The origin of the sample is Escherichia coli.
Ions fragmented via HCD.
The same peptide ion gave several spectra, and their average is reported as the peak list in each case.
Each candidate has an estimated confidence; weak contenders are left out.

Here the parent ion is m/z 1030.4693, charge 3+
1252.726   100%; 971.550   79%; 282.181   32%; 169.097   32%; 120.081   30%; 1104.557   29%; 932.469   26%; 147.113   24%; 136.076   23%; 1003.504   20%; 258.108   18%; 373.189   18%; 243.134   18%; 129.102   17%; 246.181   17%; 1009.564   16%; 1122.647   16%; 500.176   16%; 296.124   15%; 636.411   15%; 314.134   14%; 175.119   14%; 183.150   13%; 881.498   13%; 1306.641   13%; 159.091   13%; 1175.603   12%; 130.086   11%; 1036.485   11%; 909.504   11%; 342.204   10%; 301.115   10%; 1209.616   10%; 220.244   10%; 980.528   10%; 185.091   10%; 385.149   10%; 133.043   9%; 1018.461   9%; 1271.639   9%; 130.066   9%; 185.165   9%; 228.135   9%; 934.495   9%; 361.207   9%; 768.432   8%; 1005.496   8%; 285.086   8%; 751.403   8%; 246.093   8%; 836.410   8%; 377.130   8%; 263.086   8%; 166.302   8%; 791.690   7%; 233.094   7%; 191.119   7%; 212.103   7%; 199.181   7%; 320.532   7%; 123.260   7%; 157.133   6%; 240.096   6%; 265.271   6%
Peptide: VLC[Carbamidomethyl]FSGDGSLMMN[Deamidated]IQEMATASENQLDVK
Assignment confidence: 90%
Other candidates: none
Molecular formula: C128H209N33O47S4
Theoretical neutral mass: 3088.3861 Da
Cleavages seen: 10 of 27
Source protein: Acetolactate synthase isozyme 1 large subunit (ilvB, P08142)
Location: 438-465
Taxon: Escherichia coli
Residues the ladder does not order: V1-C3, F4-L10, M11-E16, S21-L25
Fragment annotation: imm(F) 120.08 | y1-H2O 129.10 | y1-NH3 130.09 | imm(C(cam)) 133.04 | y1 147.11 | a2 185.17 | y2 246.18 | y3 361.21 | b3 373.19 | y8 932.47 | y9 1003.50 | b10-H2O 1018.46 | b10 1036.49 | y10 1104.56 | y11 1175.60 | y12 1306.64